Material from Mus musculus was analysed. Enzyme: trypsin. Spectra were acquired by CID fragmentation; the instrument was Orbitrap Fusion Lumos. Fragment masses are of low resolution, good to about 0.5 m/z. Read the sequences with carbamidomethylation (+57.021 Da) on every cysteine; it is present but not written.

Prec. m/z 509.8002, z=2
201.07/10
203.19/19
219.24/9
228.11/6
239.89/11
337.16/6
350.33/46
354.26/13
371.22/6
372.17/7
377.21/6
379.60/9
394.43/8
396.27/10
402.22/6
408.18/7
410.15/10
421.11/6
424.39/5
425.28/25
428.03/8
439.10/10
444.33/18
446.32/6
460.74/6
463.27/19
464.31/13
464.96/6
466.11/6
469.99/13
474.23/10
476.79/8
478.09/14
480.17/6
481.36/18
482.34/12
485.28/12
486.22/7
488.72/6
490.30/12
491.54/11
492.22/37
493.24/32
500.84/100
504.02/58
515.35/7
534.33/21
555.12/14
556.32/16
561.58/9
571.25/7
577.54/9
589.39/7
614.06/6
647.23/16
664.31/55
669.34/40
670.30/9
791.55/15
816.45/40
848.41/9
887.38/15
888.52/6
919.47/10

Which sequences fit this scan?
GAVGSLALFAL [high, 99%]

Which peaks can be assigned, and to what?
500.84: parent-H2O++, 350.33: y3, 669.34: b8, 816.45: b9, 534.33: y5, 203.19: y2, 463.27: y4, 647.23: y6, 556.32: b7, 887.38: b10, 791.55: y8, 354.26: b5-H2O, 485.28: b6, 670.30: b8 13C, 372.17: b5, 888.52: b10 13C, 228.11: b3

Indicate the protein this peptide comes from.
Glutathione S-transferase 3, mitochondrial (Mgst3, Q9CPU4), residues 115 to 125.

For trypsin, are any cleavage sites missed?
No missed cleavages.

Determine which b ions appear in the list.
b3, b5, b6, b7, b8, b9 and b10.

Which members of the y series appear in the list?
y2, y3, y4, y5, y6 and y8.